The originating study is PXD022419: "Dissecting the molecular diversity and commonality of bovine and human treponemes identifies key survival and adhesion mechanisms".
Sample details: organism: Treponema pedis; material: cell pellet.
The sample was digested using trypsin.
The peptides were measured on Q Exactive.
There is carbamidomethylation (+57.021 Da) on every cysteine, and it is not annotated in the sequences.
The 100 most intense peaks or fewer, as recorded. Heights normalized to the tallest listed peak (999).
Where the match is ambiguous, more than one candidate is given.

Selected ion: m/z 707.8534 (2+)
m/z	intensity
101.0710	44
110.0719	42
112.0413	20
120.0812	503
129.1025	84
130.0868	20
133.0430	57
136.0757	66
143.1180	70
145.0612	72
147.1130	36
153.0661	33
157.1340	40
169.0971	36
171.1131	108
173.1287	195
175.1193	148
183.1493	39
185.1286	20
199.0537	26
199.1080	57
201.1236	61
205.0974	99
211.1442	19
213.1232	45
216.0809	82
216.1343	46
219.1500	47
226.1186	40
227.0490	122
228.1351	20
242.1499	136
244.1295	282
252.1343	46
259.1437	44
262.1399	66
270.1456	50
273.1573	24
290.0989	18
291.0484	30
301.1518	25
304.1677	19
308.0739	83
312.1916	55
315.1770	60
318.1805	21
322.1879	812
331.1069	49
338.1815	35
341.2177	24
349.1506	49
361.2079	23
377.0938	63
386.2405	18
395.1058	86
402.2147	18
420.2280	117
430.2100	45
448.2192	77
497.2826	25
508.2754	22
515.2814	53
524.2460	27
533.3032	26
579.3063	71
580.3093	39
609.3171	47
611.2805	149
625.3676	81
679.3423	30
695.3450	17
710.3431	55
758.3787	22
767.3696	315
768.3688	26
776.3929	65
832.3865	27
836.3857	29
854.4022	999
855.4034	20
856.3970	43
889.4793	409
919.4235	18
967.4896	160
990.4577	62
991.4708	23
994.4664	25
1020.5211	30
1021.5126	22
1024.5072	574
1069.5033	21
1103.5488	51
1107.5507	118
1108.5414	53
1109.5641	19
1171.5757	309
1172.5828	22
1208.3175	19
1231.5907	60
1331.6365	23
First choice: SGVFGISGVSSDFR
Estimated probability: 99%
PTMs: none; Formula: C62H95N17O21; Mass error: +2.4 ppm; Source protein: Acetate kinase (ackA, S5ZP21); Position in protein: 272-285; Measured neutral mass: 1413.692 Da
Peak identities:
- y1+, 175.1193
- y2+, 322.1879
- y4+, 524.2460
- y5+, 611.2805
- y6+, 710.3431
- y7+, 767.3696
- y8+, 854.4022
- y9+, 967.4896
- y10+, 1024.5072
- y11+, 1171.5757
- b2+, 145.0612
- b3+, 244.1295
- b5+, 448.2192
- y8-H2O+, 836.3857
- b3-H2O+, 226.1186
- b5-H2O+, 430.2100
- a3+, 216.1343
- a5+, 420.2280
- int(GI-CO), 143.1180
- int(GI), 171.1131
- int(IS-CO), 173.1287
- int(IS), 201.1236
- int(FG), 205.0974
- int(SSD), 290.0989
- int(GVF), 304.1677
- int(FGI), 318.1805
- immonium F, 120.0812
- y7+ iso1, 768.3688
- y8+ iso1, 855.4034
- y11+ iso1, 1172.5828
Apparently also in the isolation window: CM[Oxidation]SMPLFREDL/2 at m/z 707.81, with b2+ 308.0739, b3+ 395.1058, y5+ 679.3423, y7+ 889.4793, y8+ 1020.5211, y9+ 1107.5507